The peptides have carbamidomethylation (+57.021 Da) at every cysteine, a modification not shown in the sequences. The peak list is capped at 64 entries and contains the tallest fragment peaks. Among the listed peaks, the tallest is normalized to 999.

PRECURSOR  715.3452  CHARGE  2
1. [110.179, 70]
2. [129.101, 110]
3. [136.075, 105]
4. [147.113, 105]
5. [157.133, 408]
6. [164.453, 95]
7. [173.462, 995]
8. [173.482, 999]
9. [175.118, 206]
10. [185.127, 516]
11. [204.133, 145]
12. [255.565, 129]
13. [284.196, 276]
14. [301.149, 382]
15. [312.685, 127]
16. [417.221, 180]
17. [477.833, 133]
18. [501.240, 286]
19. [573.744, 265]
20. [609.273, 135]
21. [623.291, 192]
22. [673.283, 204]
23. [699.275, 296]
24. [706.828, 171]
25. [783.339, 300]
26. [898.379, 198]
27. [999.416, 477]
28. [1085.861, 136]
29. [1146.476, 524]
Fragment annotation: 175.118 (y1 +R); 417.221 (y3 +NQ); 783.339 (y6 +NHD); 898.379 (y7 +D); 999.416 (y8 +T); 1146.476 (y9 +F); 573.744 (y9^2+); 623.291 (y10^2+ +V); 185.127 (b2 +AL); 284.196 (b3 +V); 157.133 (a2); 706.828 (prec-17^2+)
Likeliest peptide: ALVFTDNHDNQR
Match probability: 0.99
Runners-up: none close
Elemental formula: C60H92N20O21 | Calculated mass: 1428.6746 Da | Mass error: +0.9 ppm | Organism: Labeo rohita | Neutral mass: 1428.676 Da | Residues whose order the peaks leave open: A1-L2, N7-D9, N10-Q11

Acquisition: Organism: Labeo rohita. Recorded for this sample: material: intestine tissue; treatment: vehicle (PBS injection); time: 48 hours post infection. Digestion: trypsin. Peptides were fragmented with HCD and the spectra were recorded on Orbitrap Fusion.